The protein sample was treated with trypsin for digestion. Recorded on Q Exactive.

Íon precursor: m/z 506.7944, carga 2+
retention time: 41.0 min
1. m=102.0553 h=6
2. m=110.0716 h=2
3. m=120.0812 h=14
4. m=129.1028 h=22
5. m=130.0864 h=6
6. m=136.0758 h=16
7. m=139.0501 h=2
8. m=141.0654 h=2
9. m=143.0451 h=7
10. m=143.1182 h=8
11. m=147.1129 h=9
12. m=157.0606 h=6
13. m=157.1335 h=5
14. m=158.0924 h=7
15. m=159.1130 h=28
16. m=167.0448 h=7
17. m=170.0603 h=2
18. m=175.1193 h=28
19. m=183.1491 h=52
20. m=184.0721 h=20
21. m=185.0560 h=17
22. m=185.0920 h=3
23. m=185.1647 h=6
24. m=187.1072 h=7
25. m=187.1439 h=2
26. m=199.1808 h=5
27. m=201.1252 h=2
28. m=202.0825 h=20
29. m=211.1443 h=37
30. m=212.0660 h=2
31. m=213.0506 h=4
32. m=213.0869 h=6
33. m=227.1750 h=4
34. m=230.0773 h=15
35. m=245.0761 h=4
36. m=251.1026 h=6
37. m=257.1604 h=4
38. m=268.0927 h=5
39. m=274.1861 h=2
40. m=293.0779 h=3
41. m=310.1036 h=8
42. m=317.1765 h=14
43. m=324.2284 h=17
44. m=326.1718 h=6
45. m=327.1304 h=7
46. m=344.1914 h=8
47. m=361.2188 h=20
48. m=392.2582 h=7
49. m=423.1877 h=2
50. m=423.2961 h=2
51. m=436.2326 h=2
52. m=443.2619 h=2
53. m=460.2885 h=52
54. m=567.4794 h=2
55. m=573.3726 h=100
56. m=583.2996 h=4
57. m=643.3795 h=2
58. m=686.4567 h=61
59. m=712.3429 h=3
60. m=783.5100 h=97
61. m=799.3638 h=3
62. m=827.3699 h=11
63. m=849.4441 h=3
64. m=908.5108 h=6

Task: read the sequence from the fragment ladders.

The neutral mass of the precursor (m/z 506.7944, 2+) is 1011.574 Da.

From a start of water plus a proton (19.018), the y ions read from the C-terminal end:
y1 175.1193: +156.1015 = R
y2 274.1861: +99.0668 = V
y3 361.2188: +87.0327 = S
y4 460.2885: +99.0697 = V
y5 573.3726: +113.0841 = L/I
y6 686.4567: +113.0841 = L/I
y7 783.5100: +97.0533 = P
The last y ion falls 229.07 short of MH+, which corresponds to a gap, perhaps D + N

Take a proton (1.007) as the start and read the b series from the N-terminus:
b2 230.0773: +229.0700 = a gap, perhaps D + N
b3 327.1304: +97.0531 = P

Partial sequence: <gap 229.0700>PLLVSVR. Mass does not tell L from I, so L stands for either.

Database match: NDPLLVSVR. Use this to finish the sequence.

The gap of 229.0700 is ND, calculated 229.070.
Peptide mass: 1011.571 Da (calculated).

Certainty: 99%
Peak assignments: 573.3726 is y5; 783.5100 is y7; 686.4567 is y6; 460.2885 is y4; 183.1491 is internal PL-CO; 211.1443 is internal PL; 175.1193 is y1; 202.0825 is a2; 361.2188 is y3; 324.2284 is internal PLL; 230.0773 is b2; 344.1914 is y3-NH3; 310.1036 is b3-NH3; 392.2582 is y7++; 327.1304 is b3; 158.0924 is y1-NH3; 326.1718 is internal DPL; 213.0869 is internal DP; 199.1808 is internal LL-CO; 227.1750 is internal LL; 213.0506 is b2-NH3; 257.1604 is y2-NH3; 185.0920 is internal DP-CO; 443.2619 is y4-NH3; 212.0660 is b2-H2O; 274.1861 is y2; 423.2961 is internal PLLV; 423.1877 is b4-NH3
Likely also present: SVDEFFNR, charge 2, m/z 507.24; its peaks: 187.1072 is b2; 436.2326 is y3; 583.2996 is y4; 712.3429 is y5; 827.3699 is y6